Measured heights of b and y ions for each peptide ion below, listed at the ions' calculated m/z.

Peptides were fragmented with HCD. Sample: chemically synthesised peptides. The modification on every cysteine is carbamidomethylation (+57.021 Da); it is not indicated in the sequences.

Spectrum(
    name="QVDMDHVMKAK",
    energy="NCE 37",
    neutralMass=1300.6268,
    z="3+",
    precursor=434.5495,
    peakList=[
    (147.113,1000,"y1"),
    (218.150,820,"y2"),
    (228.134,187,"b2"),
    (346.245,435,"y3"),
    (357.210,289,"y6^2"),
    (414.723,212,"y7^2"),
    (477.285,598,"y4"),
    (480.244,46,"y8^2"),
    (537.757,206,"y9^2"),
    (576.354,610,"y5"),
    (713.413,201,"y6"),
    (828.440,171,"y7")
]
)

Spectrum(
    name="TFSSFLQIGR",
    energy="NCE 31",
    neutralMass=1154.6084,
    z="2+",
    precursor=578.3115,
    peakList=[
    (175.119,24,"y1"),
    (232.140,73,"y2"),
    (249.123,220,"b2"),
    (336.155,37,"b3"),
    (345.224,71,"y3"),
    (367.221,9,"y6^2"),
    (423.187,9,"b4"),
    (473.283,138,"y4"),
    (570.256,3,"b5"),
    (586.367,213,"y5"),
    (733.436,156,"y6"),
    (820.468,231,"y7"),
    (907.500,1000,"y8"),
    (1054.568,19,"y9")
]
)

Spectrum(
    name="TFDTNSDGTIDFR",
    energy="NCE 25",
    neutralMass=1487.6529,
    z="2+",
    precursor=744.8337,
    peakList=[
    (175.119,133,"y1"),
    (249.123,947,"b2"),
    (322.187,1000,"y2"),
    (364.150,769,"b3"),
    (437.214,500,"y3"),
    (465.198,285,"b4"),
    (512.738,38,"y9^2"),
    (550.298,225,"y4"),
    (563.262,49,"y10^2"),
    (579.241,112,"b5"),
    (620.776,72,"y11^2"),
    (651.346,118,"y5"),
    (666.273,77,"b6"),
    (694.310,66,"y12^2"),
    (708.367,598,"y6"),
    (781.300,68,"b7"),
    (823.394,465,"y7"),
    (838.321,15,"b8"),
    (910.427,629,"y8"),
    (939.369,22,"b9"),
    (1024.469,484,"y9"),
    (1052.453,16,"b10"),
    (1125.517,413,"y10"),
    (1167.480,34,"b11"),
    (1240.544,875,"y11"),
    (1314.548,3,"b12"),
    (1387.612,11,"y12")
]
)

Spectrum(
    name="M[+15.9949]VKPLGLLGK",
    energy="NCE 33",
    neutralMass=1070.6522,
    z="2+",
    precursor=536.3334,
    peakList=[
    (147.113,568,"y1"),
    (204.134,589,"y2"),
    (244.166,146,"y5^2"),
    (247.111,295,"b2"),
    (317.218,261,"y3"),
    (349.234,95,"y7^2"),
    (375.206,64,"b3"),
    (413.281,130,"y8^2"),
    (487.324,104,"y5"),
    (642.364,97,"b6"),
    (697.461,1000,"y7"),
    (755.448,292,"b7"),
    (825.556,269,"y8"),
    (868.532,111,"b8")
]
)

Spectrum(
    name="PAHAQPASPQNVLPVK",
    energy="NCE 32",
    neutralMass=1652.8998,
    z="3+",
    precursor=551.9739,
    peakList=[
    (147.113,338,"y1"),
    (169.097,183,"b2"),
    (246.181,63,"y2"),
    (253.130,213,"b5^2"),
    (301.656,505,"b6^2"),
    (306.156,119,"b3"),
    (337.174,294,"b7^2"),
    (343.234,834,"y3"),
    (377.193,158,"b4"),
    (380.690,240,"b8^2"),
    (429.217,38,"b9^2"),
    (447.774,1000,"y8^2"),
    (456.318,262,"y4"),
    (491.290,85,"y9^2"),
    (493.246,46,"b10^2"),
    (505.252,998,"b5"),
    (550.268,88,"b11^2"),
    (555.386,132,"y5"),
    (575.335,41,"y11^2"),
    (599.802,58,"b12^2"),
    (602.305,29,"b6"),
    (669.429,458,"y6"),
    (673.342,194,"b7"),
    (760.374,470,"b8"),
    (778.931,33,"y15^2"),
    (797.488,175,"y7"),
    (894.541,588,"y8"),
    (981.573,253,"y9"),
    (985.485,35,"b10"),
    (1099.528,27,"b11")
]
)

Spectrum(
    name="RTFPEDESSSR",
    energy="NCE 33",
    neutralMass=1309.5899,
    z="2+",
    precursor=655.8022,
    peakList=[
    (175.119,384,"y1"),
    (258.156,63,"b2"),
    (262.151,56,"y2"),
    (349.183,36,"y3"),
    (405.224,190,"b3"),
    (436.215,357,"y4"),
    (438.198,18,"b7^2"),
    (453.694,111,"y8^2"),
    (481.714,13,"b8^2"),
    (527.228,38,"y9^2"),
    (565.258,1000,"y5"),
    (631.320,179,"b5"),
    (680.285,190,"y6"),
    (746.347,832,"b6"),
    (809.327,26,"y7"),
    (875.389,226,"b7"),
    (906.380,266,"y8"),
    (962.421,94,"b8"),
    (1049.453,87,"b9"),
    (1053.448,152,"y9"),
    (1136.485,133,"b10"),
    (1154.496,278,"y10")
]
)

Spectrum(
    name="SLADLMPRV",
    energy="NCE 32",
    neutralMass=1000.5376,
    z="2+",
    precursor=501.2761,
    peakList=[
    (118.086,7,"y1"),
    (201.123,444,"b2"),
    (272.160,62,"b3"),
    (274.187,14,"y2"),
    (371.240,247,"y3"),
    (387.187,49,"b4"),
    (500.271,11,"b5"),
    (502.281,260,"y4"),
    (615.365,508,"y5"),
    (631.312,39,"b6"),
    (730.392,421,"y6"),
    (801.429,1000,"y7")
]
)

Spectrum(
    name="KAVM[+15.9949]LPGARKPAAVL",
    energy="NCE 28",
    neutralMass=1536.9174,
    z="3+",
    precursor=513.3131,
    peakList=[
    (132.102,462,"y1"),
    (200.139,74,"b2"),
    (223.625,51,"b4^2"),
    (231.170,313,"y2"),
    (280.167,22,"b5^2"),
    (299.208,69,"b3"),
    (373.245,29,"y4"),
    (446.243,279,"b4"),
    (470.297,278,"y5"),
    (490.306,101,"y10^2"),
    (534.821,37,"b10^2"),
    (546.848,40,"y11^2"),
    (559.327,345,"b5"),
    (583.347,39,"b11^2"),
    (618.866,294,"b12^2"),
    (620.366,156,"y12^2"),
    (654.384,962,"b13^2"),
    (669.900,485,"y13^2"),
    (703.919,601,"b14^2"),
    (705.419,1000,"y14^2"),
    (979.605,112,"y10")
]
)

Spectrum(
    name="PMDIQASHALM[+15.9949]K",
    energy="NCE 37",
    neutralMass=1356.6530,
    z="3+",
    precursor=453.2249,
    peakList=[
    (147.113,405,"y1"),
    (229.101,187,"b2"),
    (294.148,348,"y2"),
    (308.168,159,"y5^2"),
    (344.127,1000,"b3"),
    (351.684,41,"y6^2"),
    (407.232,210,"y3"),
    (440.703,208,"b8^2"),
    (457.212,287,"b4"),
    (476.221,177,"b9^2"),
    (478.269,303,"y4"),
    (507.774,42,"y9^2"),
    (585.270,59,"b5"),
    (615.328,218,"y5"),
    (656.307,47,"b6"),
    (702.360,202,"y6"),
    (743.339,49,"b7"),
    (773.397,318,"y7"),
    (901.456,51,"y8")
]
)

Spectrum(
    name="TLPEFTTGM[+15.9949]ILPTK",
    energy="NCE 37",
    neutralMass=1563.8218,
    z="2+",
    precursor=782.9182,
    peakList=[
    (147.113,163,"y1"),
    (215.139,130,"b2"),
    (248.160,162,"y2"),
    (312.192,12,"b3"),
    (345.213,1000,"y3"),
    (458.297,248,"y4"),
    (571.381,47,"y5"),
    (675.852,31,"y12^2"),
    (718.417,11,"y6"),
    (775.438,105,"y7"),
    (876.486,109,"y8"),
    (977.534,146,"y9"),
    (1124.602,156,"y10"),
    (1253.645,72,"y11"),
    (1350.697,27,"y12")
]
)

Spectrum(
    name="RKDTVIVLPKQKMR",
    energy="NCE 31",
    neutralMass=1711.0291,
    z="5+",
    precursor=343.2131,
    peakList=[
    (175.119,584,"y1"),
    (263.158,53,"y6^3"),
    (300.677,63,"b5^2"),
    (306.159,150,"y2"),
    (345.708,208,"y5^2"),
    (357.219,128,"b6^2"),
    (394.234,1000,"y6^2"),
    (400.230,97,"b3"),
    (434.254,188,"y3"),
    (450.776,82,"y7^2"),
    (501.278,102,"b4"),
    (562.313,662,"y4"),
    (600.346,342,"b5"),
    (690.408,399,"y5"),
    (713.430,267,"b6"),
    (714.424,121,"y12^2"),
    (787.461,119,"y6")
]
)

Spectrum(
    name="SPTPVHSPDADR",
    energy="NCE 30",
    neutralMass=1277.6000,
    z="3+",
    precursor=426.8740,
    peakList=[
    (175.119,388,"y1"),
    (181.095,52,"y3^2"),
    (185.092,479,"b2"),
    (286.140,77,"b3"),
    (287.135,394,"y5^2"),
    (310.164,131,"b6^2"),
    (330.651,81,"y6^2"),
    (361.183,277,"y3"),
    (399.180,899,"y7^2"),
    (448.715,129,"y8^2"),
    (476.210,157,"y4"),
    (482.261,40,"b5"),
    (497.241,1000,"y9^2"),
    (547.765,576,"y10^2"),
    (552.751,181,"b11^2"),
    (573.263,911,"y5"),
    (660.295,617,"y6"),
    (797.354,410,"y7"),
    (896.422,102,"y8"),
    (993.475,35,"y9")
]
)